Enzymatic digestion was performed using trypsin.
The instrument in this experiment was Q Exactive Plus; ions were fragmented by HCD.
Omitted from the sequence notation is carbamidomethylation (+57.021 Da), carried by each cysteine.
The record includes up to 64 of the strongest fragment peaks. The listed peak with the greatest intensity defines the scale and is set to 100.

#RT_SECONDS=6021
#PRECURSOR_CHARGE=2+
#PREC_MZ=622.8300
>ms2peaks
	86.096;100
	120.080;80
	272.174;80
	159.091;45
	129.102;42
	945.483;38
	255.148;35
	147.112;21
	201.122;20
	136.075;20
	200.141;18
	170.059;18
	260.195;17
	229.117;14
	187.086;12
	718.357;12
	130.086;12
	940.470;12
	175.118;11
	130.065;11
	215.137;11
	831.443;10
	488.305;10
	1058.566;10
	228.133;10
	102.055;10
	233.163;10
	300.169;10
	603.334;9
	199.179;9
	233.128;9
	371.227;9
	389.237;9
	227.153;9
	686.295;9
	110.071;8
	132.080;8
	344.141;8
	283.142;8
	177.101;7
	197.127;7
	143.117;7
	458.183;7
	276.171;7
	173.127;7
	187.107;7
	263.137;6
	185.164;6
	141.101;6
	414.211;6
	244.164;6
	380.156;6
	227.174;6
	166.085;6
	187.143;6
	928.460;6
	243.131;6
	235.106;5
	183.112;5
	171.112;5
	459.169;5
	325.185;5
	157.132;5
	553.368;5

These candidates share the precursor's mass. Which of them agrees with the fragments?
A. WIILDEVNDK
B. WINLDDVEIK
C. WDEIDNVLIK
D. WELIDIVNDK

Answer: B (WINLDDVEIK). b and y ions with a match: 4 for A, 11 for B, 3 for C and 2 for D.

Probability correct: 0.99
Peak labels: immonium L/I (86.096) | a2 (272.174) | immonium W (159.091) | y1-H2O (129.102) | y8 (945.483) | y1 (147.112) | internal LD-CO (201.122) | y2 (260.195) | internal LD (229.117) | y6 (718.357) | y1-NH3 (130.086) | internal EI-CO (215.137) | y7 (831.443) | y4 (488.305) | y9 (1058.566) | internal IN (228.133) | immonium E (102.055) | b2 (300.169) | y5 (603.334) | y3-H2O (371.227) | y3 (389.237) | internal LDD (344.141) | internal NLDD (458.183) | b3 (414.211) | y8-NH3 (928.460) | internal EI (243.131) | internal DDVE (459.169)